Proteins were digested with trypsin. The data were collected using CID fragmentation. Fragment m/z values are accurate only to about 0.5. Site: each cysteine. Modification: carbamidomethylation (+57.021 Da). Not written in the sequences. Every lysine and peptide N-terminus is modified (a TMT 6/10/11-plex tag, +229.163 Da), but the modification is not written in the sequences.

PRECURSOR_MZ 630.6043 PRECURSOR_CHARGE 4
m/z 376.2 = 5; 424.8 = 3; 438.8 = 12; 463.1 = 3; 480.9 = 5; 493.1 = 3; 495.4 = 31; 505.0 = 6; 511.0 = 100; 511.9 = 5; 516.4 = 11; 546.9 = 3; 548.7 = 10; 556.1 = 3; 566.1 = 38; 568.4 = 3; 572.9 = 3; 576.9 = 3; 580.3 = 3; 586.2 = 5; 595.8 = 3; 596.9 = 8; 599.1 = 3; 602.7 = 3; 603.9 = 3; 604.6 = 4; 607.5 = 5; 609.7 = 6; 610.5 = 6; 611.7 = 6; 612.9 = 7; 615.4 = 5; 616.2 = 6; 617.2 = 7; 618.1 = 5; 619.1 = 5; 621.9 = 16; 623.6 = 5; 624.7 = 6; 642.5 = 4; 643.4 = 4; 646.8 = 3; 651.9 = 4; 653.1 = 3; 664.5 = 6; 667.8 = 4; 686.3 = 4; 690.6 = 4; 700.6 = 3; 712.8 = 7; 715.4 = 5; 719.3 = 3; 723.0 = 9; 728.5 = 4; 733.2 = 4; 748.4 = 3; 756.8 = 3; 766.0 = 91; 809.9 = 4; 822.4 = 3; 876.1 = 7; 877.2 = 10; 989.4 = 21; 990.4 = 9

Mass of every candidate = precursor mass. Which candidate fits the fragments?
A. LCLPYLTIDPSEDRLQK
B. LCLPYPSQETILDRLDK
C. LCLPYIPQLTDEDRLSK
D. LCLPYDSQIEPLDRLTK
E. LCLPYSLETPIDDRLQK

C, peptide LCLPYIPQLTDEDRLSK.

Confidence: high
Annotated peaks:
y1: 376.2
b5++: 438.8
y2: 463.1
b6++: 495.4
y11+++: 511.0
y12+++: 548.7
b3: 616.2
y11++: 766.0
b6: 989.4
b6 M+1: 990.4